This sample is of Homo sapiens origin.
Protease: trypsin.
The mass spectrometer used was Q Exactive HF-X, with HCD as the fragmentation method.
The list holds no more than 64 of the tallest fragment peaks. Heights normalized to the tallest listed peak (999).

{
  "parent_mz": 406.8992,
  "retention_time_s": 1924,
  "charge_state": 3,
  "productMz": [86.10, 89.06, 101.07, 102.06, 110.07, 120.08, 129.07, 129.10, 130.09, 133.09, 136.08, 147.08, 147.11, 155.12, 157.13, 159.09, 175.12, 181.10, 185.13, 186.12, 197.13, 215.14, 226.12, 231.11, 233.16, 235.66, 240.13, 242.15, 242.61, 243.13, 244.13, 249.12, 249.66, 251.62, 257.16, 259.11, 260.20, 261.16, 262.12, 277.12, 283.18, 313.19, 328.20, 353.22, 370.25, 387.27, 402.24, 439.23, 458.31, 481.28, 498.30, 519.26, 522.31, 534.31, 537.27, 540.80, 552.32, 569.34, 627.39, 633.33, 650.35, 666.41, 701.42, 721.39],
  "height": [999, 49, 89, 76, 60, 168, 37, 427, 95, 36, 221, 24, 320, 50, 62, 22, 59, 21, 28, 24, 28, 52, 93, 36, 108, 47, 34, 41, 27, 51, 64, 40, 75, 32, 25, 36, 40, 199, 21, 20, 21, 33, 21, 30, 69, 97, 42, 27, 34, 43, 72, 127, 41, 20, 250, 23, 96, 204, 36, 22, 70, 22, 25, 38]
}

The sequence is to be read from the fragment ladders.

The 3+ precursor ion, m/z 406.8992, has neutral mass 1217.676 Da.

The y ions, taken from the C-terminus, build up from water plus a proton (19.018):
y1 147.11: +128.09 = K
y2 261.16: +114.05 = N
y4 537.27: +276.11 = a gap that could be E + F
y5 650.35: +113.08 = L/I
y6 721.39: +71.04 = A
Taking the last y ion from MH+ leaves 497.29 = a gap, left open

b series from the N-terminal end, starting value H+ (1.007):
b2 257.16: +256.15 = a gap that could be K + Q
b3 370.25: +113.09 = L/I
b4 498.30: +128.05 = Q
b5 569.34: +71.04 = A

These singly charged ions give only part of the sequence: [gap 256.15]LQAL[gap 276.11]NK. L = Leu or Ile.

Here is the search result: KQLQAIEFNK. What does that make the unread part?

KQ accounts for the 256.15 gap (calc. 256.154).
EF accounts for the 276.11 gap (calc. 276.111).
Calculated mass 1217.677 Da; observed 1217.676 Da.

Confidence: 0.99
Fragment ions: 86.10 [L/I immonium], 101.07 [Q immonium], 102.06 [E immonium], 120.08 [b2-H2O²⁺], 129.10 [y1-H2O], 130.09 [y1-NH3], 147.11 [y1], 157.13 [AI-CO internal], 185.13 [AI internal], 215.14 [IE-CO internal], 240.13 [b2-NH3], 242.15 [QL internal], 243.13 [IE internal], 244.13 [y2-NH3], 249.12 [EF-CO internal], 249.66 [b4²⁺], 257.16 [b2], 259.11 [EF-H2O internal], 261.16 [y2], 262.12 [FN internal], 277.12 [EF internal], 313.19 [LQA internal], 353.22 [b3-NH3], 370.25 [b3], 481.28 [b4-NH3], 498.30 [b4], 519.26 [y4-H2O], 537.27 [y4], 552.32 [b5-NH3], 569.34 [b5], 650.35 [y5], 721.39 [y6]